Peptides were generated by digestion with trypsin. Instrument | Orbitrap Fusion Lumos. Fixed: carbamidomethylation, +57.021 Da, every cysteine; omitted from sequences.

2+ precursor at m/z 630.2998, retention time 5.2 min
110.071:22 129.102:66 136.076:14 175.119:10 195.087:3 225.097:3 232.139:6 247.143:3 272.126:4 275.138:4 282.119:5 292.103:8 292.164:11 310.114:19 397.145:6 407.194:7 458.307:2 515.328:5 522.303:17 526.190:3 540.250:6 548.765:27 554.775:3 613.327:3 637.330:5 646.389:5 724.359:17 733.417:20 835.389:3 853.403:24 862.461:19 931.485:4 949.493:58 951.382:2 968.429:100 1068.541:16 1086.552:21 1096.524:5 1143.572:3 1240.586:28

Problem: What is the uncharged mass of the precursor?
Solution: 1258.585 Da, calculated as (m/z − 1.00728) × 2.

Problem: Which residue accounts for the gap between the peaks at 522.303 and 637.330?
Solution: Observed 115.027, residue mass 115.027, matched to aspartate (D).

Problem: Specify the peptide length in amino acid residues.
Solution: 10 amino acid residues.

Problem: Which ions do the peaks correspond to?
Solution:
  136.076 Y immonium
  175.119 y1
  275.138 b2-NH3
  292.164 b2
  407.194 b3
  522.303 y4
  540.250 y9-NH3++
  548.765 y9++
  637.330 y5
  724.359 y6
  835.389 y7-H2O
  853.403 y7
  968.429 y8
  1096.524 y9

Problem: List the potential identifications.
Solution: YKDESDYALR (confidence 0.99)
Probably mixed in: DGHSESSTLIGR/2 at m/z 629.80, with y2 232.139, b3 310.114, b4 397.145, y4 458.307, b5 526.190, y6 646.389, y7 733.417, y8 862.461, y9 949.493, y10 1086.552, y11 1143.572